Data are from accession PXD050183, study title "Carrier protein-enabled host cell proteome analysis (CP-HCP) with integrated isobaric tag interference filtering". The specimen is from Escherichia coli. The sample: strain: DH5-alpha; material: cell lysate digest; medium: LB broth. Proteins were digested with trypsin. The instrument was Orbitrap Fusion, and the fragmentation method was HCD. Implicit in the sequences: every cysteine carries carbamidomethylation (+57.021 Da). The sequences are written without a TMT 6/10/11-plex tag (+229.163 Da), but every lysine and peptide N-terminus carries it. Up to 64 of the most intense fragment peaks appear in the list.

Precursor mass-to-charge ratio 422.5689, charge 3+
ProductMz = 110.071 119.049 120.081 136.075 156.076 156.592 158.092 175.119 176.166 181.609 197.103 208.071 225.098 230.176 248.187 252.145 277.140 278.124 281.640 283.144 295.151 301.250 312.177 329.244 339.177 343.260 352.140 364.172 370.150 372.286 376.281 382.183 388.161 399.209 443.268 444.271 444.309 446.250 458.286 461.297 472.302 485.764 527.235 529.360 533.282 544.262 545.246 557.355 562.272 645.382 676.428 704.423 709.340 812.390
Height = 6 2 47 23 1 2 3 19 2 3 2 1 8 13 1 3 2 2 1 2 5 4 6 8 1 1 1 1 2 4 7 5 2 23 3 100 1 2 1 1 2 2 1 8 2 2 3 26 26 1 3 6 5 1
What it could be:
1. VDIFYSHR | 99%
PTMs: only the fixed ones
Cleavages seen: 5 of 7
Protein match: L-glyceraldehyde 3-phosphate reductase (gpr, Q8X529)
Residues: 132-139
Specificity: one end was not made by the enzyme
Fragment ions:
- 110.07: imm H
- 120.08: imm F
- 136.08: imm Y
- 156.59: y2++
- 158.09: y1-NH3+
- 175.12: y1+
- 197.10: internal SH-CO
- 225.10: internal SH
- 281.64: y4++
- 295.15: y2-NH3+
- 312.18: y2+
- 370.15: internal YSH-H2O
- 382.18: y3-NH3+
- 388.16: internal YSH
- 399.21: y3+
- 544.26: y4-H2O+
- 545.25: y4-NH3+
- 562.27: y4+
- 704.42: b4+
- 709.34: y5+